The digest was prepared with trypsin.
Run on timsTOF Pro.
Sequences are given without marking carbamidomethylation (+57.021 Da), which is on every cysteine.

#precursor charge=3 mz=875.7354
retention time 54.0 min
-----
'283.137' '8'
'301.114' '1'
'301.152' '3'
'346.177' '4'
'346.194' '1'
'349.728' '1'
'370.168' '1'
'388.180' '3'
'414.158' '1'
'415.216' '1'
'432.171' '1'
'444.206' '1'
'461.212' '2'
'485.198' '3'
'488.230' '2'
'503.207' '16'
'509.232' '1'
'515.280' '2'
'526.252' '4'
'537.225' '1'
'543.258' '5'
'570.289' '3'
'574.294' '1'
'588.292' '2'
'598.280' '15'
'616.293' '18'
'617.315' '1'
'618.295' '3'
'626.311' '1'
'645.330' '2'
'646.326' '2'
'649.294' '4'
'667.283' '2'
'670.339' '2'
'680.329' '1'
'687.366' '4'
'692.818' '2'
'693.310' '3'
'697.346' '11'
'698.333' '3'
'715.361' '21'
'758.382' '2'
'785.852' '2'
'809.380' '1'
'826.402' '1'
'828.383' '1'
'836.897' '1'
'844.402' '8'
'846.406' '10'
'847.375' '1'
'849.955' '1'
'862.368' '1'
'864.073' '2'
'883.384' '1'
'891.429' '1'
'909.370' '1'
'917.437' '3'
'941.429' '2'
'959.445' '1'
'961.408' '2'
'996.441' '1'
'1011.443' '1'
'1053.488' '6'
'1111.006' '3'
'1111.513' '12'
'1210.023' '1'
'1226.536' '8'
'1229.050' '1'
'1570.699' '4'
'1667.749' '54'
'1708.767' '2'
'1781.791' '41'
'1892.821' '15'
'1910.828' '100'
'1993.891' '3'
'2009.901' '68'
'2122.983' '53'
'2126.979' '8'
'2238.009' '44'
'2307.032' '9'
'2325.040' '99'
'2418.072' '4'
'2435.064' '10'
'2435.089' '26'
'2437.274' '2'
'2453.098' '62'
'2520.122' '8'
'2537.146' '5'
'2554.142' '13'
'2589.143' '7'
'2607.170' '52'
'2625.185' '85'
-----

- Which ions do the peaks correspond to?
  346.18: y3
461.21: y4
574.29: y5
645.33: y6
846.41: y8
917.44: y9
1111.51: y11
1226.54: y12
649.29: y13^2+
692.82: y14^2+
1570.70: y15
785.85: y15^2+
1667.75: y16
1781.79: y17
1910.83: y18
2009.90: y19
2122.98: y20
2238.01: y21
2325.04: y22
2453.10: y23
2554.14: y24
301.15: b3
388.18: b4
503.21: b5
616.29: b6
715.36: b7
844.40: b8
1708.77: b16
828.38: y8-H2O
1892.82: y18-H2O
996.44: y19-H2O^2+
1053.49: y20-NH3^2+
1111.01: y21-NH3^2+
2307.03: y22-H2O
2435.09: y23-H2O
2537.15: y24-NH3
283.14: b3-H2O
370.17: b4-H2O
485.20: b5-H2O
598.28: b6-H2O
697.35: b7-H2O
698.33: b7-NH3
826.40: b8-H2O
941.43: b9-NH3
687.37: a7
2625.19: precursor
415.22: int(SDLV)
432.17: int(TQSD)
444.21: int(QSDL)

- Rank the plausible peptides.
  ATQSDLVENPWSADGHASNAIDGNR (99%)

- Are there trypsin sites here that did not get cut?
  No.

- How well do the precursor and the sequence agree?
  The mass error is -0.3 ppm, as the calculated m/z is 875.7357.

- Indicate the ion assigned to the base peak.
  Assignment for m/z 1910.828: y18, i.e. the last 18 residues (ENPWSADGHASNAIDGNR), charge 1+.

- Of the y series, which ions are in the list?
  y3, y4, y5, y6, y8, y9, y11, y12, y13, y14, y15, y16, y17, y18, y19, y20, y21, y22, y23 and y24.